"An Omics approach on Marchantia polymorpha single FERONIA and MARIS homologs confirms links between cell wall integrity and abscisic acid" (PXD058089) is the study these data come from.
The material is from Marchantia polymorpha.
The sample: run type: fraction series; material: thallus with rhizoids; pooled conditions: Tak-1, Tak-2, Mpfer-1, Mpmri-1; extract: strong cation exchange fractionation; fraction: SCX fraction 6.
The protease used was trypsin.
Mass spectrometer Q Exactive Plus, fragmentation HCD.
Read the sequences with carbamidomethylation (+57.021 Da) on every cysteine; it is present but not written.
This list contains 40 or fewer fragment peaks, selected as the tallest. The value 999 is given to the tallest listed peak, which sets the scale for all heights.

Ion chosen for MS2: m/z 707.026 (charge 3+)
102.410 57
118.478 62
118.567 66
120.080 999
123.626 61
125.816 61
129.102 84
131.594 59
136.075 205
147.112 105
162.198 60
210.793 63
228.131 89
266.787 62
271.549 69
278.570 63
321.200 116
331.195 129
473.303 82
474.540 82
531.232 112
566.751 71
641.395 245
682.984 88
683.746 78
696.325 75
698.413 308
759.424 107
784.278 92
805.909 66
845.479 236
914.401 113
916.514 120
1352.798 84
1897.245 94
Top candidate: VDNWDGNLFAAAFGPAGGVLK (prob. 0.90)
PTMs: none; Molecular formula: C98H143N25O28; Intensity explained: 58%; Bond coverage: 7 of 20; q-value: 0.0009; Neutral mass: 2118.056 Da
Peak assignments: 120.080: Imm-F | 698.413: y8 | 641.395: y7 | 845.479: y9 | 916.514: y10 | 321.200: y7++ | 914.401: b8 | 147.112: y1 | 784.278: b7-NH3 | 228.131: internal-NL | 129.102: y1-H2O | 473.303: y5